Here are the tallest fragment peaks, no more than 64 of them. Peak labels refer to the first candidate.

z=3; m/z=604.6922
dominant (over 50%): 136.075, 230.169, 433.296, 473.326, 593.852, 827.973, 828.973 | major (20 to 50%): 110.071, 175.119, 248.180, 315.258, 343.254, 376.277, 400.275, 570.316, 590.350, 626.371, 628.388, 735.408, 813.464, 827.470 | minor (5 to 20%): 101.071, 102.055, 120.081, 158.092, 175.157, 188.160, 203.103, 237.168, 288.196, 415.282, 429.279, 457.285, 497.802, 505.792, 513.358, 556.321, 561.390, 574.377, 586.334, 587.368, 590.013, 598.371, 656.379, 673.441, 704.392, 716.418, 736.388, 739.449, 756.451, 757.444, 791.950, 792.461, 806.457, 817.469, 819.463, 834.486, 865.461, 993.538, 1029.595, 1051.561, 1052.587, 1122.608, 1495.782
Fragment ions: 102.055 imm. E, 230.169 whole tag, 237.168 y2 2+, 315.258 a1, 343.254 b1, 376.277 y1, 400.275 b2, 473.326 y2, 505.792 b7 2+, 570.316 b8 2+, 574.377 y3, 593.852 y8 2+, 598.371 a4, 626.371 b4, 673.441 y4, 735.408 y11 2+, 739.449 b5, 993.538 b7-NH3, 1122.608 b8-NH3
Leading candidate: [+229.1629]-LGPELRDEVTPK[+229.1629]
Probability: 99%
PTMs: a TMT 6/10/11-plex tag on the N-terminus and a TMT 6/10/11-plex tag on K12
Formula: C75[13C]8H140N18[15N]2O24
Calculated mass: 1811.0558 Da
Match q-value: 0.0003
Protein: ATP-dependent protease ATPase subunit HslU (hslU, A0A3T1CL19)
Taxon: Qipengyuania flava
Residues the ladder does not order: P3-E4, R6-D7

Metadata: The specimen is from Qipengyuania flava. Sample conditions: strain: 21-3; genome: CP032228; material: cells; genotype: wild type; medium: 2216E marine broth in artificial seawater. Enzymatic digestion was performed using trypsin. The measurements used Q Exactive Plus as the mass spectrometer and HCD for fragmentation.